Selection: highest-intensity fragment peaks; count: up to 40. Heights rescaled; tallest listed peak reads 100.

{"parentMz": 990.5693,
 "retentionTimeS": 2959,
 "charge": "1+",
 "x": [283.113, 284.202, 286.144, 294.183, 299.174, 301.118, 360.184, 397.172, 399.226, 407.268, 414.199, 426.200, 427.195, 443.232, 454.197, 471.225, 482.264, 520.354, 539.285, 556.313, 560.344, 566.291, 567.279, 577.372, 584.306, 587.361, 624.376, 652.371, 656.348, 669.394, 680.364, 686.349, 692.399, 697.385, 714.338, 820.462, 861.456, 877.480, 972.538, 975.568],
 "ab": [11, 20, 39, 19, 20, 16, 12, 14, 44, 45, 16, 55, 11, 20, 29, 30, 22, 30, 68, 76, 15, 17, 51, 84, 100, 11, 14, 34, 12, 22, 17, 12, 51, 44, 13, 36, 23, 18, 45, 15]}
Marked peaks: y2 (294.18) | y3 (407.27) | y4 (520.35) | y5 (577.37) | y6 (692.40) | y7 (820.46) | y8 (877.48) | b3 (299.17) | b4 (414.20) | b5 (471.23) | b6 (584.31) | b7 (697.39) | y5-NH3 (560.34) | b4-NH3 (397.17) | b5-NH3 (454.20) | b6-H2O (566.29) | b6-NH3 (567.28) | b7-NH3 (680.36) | a5 (443.23) | a6 (556.31) | a7 (669.39) | parent-H2O (972.54) | GLL internal (284.20) | DGL internal (286.14) | GQD internal (301.12) | DGLL internal (399.23)
Possible peptides:
* IGQDGLLFK, probability 0.99
Mods: none; Calculated monoisotopic mass: 989.5546 Da; Precursor error: +7.5 ppm; Share of listed intensity explained: 75%; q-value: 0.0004; Protein: Exosome complex component RRP40 (EXOSC3, Q9NQT5); Position in protein: 193-201; Protein's organism: Homo sapiens; Neutral mass: 989.562 Da

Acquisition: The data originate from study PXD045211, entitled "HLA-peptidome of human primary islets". The origin of the sample is Homo sapiens. Experimental condition: material: pancreatic islets; clinical group: non-diabetic donor; treatment: none (untreated); extract: HLA class I-bound peptides (W6/32 immunoprecipitation). Digestion protocol: none (no protease). Run on timsTOF SCP.